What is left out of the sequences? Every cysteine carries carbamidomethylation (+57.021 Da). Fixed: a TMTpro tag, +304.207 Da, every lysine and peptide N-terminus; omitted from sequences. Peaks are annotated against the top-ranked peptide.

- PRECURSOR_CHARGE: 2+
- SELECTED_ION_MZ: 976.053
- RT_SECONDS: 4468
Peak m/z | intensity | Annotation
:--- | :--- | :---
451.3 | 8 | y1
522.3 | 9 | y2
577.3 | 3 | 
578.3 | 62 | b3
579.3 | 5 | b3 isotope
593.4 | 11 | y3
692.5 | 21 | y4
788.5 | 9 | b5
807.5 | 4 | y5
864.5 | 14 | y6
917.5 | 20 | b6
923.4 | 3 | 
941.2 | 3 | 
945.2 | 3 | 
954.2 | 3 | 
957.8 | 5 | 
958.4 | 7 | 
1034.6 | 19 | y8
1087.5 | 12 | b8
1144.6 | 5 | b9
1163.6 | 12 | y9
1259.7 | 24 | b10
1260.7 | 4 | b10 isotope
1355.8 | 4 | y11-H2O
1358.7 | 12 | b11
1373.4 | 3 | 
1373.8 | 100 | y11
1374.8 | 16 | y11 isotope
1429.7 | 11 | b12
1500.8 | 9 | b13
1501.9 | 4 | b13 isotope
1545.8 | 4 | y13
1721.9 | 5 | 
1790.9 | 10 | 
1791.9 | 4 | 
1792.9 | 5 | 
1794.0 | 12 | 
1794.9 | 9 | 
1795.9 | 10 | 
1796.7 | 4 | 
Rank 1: TGDPIEGLGDVAAK (0.99)
Formula: C73[13C]14H145N17[15N]4O28 | Calculated monoisotopic mass: 1950.0919 Da | Share of listed intensity explained: 82% | Bond coverage: 10 of 13 | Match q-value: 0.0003 | Source protein: Phosphoribosylamine--glycine ligase (purD, A0A291QBS9) | Protein positions: 384-397 | Organism: Streptomyces formicae | Stretches of unproven order: G2-D3, P4-I5, G7-L8

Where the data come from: Biological source: Streptomyces formicae. Conditions of this sample: material: whole-cell biomass; medium: SFM agar; time: 5 days growth. Proteolysis: trypsin. Instrument: Orbitrap Eclipse (fragmentation by CID). Low-resolution MS/MS; allow 0.5 m/z on fragment masses.